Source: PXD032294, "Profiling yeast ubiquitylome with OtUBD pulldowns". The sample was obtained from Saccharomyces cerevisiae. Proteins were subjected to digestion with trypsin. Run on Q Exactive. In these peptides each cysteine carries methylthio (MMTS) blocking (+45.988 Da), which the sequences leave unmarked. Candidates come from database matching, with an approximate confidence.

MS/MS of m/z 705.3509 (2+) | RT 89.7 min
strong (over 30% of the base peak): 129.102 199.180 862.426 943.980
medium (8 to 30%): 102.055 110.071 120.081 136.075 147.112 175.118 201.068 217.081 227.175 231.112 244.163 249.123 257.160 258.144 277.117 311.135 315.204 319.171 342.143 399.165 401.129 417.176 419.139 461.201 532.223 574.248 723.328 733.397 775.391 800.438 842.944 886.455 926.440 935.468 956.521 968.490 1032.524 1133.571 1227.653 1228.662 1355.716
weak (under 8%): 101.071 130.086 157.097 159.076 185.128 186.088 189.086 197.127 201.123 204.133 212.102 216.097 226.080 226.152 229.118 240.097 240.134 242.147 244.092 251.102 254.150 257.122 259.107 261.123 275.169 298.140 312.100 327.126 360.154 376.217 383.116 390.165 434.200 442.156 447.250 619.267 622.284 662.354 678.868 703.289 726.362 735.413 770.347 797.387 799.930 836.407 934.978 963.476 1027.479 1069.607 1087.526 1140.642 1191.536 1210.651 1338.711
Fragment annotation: 147.112 -> y1 +K, 244.163 -> y2 +P, 315.204 -> y3 +A, 775.391 -> y7, 862.426 -> y8 +S, 1032.524 -> y10 +GI, 1133.571 -> y11 +T, 277.117 -> b2 +EF, 129.102 -> y1-H2O, 130.086 -> y1-NH3, 226.152 -> y2-H2O, 259.107 -> b2-H2O, 360.154 -> b3-H2O, 417.176 -> b4-H2O, 102.055 -> a1, 249.123 -> a2, 240.134 -> internal GIS-H2O, 258.144 -> internal GIS, 298.140 -> internal EAP, 390.165 -> internal PYE, 461.201 -> internal APYE, 120.081 -> imm(F), 136.075 -> imm(Y)
Candidates:
- EFTGISAPYEAPK (high, 99%)
Modifications: none
Chemical formula: C65H96N14O21
Monoisotopic mass: 1408.6874 Da
Mass error: -0.1 ppm
Bond coverage: 7 of 12
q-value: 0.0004
Protein: Adenylyl-sulfate kinase (MET14, Q02196)
Organism: Saccharomyces cerevisiae
Stretches of unproven order: E1-F2, G4-I5, A7-E10